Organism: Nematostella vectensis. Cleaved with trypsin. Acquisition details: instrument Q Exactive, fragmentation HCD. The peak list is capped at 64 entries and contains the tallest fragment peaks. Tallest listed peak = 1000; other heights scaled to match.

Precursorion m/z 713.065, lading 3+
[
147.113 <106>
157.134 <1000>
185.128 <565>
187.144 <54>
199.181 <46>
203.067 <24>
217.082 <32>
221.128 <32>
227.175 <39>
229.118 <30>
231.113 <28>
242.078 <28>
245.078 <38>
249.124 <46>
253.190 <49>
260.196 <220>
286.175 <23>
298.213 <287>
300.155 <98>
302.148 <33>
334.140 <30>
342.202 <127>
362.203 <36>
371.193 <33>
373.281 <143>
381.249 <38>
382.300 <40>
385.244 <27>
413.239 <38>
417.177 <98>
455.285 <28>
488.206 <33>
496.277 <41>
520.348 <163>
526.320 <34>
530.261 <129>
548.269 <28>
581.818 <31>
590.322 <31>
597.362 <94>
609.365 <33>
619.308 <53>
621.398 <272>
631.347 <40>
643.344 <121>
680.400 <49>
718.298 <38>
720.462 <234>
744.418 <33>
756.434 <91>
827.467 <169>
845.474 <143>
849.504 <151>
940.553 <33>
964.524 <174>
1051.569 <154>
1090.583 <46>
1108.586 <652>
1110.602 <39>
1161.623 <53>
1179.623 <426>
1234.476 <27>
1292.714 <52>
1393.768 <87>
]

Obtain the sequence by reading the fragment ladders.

Given a precursor m/z of 713.065 and a charge of 3+, the neutral mass equals 2136.173 Da.

y series, C-terminal end first, starting from the mass of water plus a proton (19.018):
y1 147.113: +128.095 = K
y2 260.196: +113.083 = L/I
y3 373.281: +113.085 = L/I
y4 520.348: +147.067 = F
y5 621.398: +101.050 = T
y6 720.462: +99.064 = V
y7 849.504: +129.042 = E
y8 964.524: +115.020 = D
y9 1051.569: +87.045 = S
y10 1108.586: +57.017 = G
y11 1179.623: +71.037 = A
y12 1292.714: +113.091 = L/I
y13 1393.768: +101.054 = T
What remains between the final y ion and the whole peptide (MH+)? 743.41 = residues left unassigned

b-ion ladder, read starting at the N-terminus, from a single proton (1.007):
b2 185.128: +184.121 = a mass that would fit A + L/I
b3 298.213: +113.085 = L/I
b5 526.320: +228.107 = a mass that would fit D + L/I, or E + V, or M + P
b6 597.362: +71.042 = A
b7 744.418: +147.056 = F
b8 845.474: +101.056 = T

Sequence with mass gaps: [184.121]L[228.107]AFTLAGSDEVTFLLK. I and L are not distinguished.

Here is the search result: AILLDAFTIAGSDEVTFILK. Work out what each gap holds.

184.121 = AI (calculated 184.121)
228.107 = LD (calculated 228.111)
The peptide's calculated mass is 2136.172 Da.

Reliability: 99%
Matched peaks: y1 +K (147.113), y2 +L (260.196), y3 +I (373.281), y3 2+ (187.144), y4 +F (520.348), y5 +T (621.398), y6 +V (720.462), y7 +E (849.504), y8 +D (964.524), y9 +S (1051.569), y10 +G (1108.586), y11 +A (1179.623), y11 2+ (590.322), y12 +I (1292.714), y13 +T (1393.768), b2 +AI (185.128), b3 +L (298.213), b5 +LD (526.320), b6 +A (597.362), b7 +F (744.418), b8 +T (845.474), y10-H2O (1090.583), y11-H2O (1161.623), b8-H2O (827.467), b9-H2O (940.553), a2 (157.134), int(IL-CO) (199.181), int(SD) (203.067), int(DE-CO) (217.082), int(FT-CO) (221.128), int(IL) (227.175), int(LD) (229.118), int(FT-H2O) (231.113), int(DE) (245.078), int(FT) (249.124), int(TIA) (286.175), int(LDA) (300.155), int(DAF) (334.140), int(LLD) (342.202), int(LLDA) (413.239), int(ILLD) (455.285)